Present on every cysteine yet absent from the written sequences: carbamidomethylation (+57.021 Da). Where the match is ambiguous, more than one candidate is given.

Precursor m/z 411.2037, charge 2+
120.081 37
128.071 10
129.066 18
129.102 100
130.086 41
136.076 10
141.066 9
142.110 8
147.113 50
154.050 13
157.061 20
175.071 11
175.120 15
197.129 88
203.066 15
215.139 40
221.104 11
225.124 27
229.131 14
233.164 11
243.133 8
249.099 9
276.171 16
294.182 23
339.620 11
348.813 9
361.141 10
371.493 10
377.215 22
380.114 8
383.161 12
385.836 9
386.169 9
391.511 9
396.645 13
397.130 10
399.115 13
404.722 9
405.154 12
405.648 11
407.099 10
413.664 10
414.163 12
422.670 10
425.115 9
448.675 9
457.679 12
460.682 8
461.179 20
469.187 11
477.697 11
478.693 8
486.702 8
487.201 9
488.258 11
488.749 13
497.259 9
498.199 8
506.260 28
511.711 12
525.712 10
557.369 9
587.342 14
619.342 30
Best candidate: SDLETTR [fairly high, 90%]
Mods: none
Monoisotopic mass: 820.3927 Da
Intensity explained: 11%
Backbone bonds with an ion: 4 of 6
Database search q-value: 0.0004
From protein: B30.2/SPRY domain-containing protein (si:ch211-14a17.10, A0A8P4GA14)
Species: Dicentrarchus labrax
Precursor neutral mass: 820.393 Da
Residues whose order the peaks leave open: S1-D2
Assignments:
y1 175.120
y3 377.215
y4 506.260
y5 619.342
b2 203.066
a2 175.071

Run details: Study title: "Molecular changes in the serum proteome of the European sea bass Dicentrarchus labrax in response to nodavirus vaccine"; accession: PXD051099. Sampled organism(s): Dicentrarchus labrax. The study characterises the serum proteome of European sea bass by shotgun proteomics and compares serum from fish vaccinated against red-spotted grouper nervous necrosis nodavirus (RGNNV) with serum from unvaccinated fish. Peptides were produced with trypsin as the protease. For these measurements the instrument was Orbitrap Exploris 480.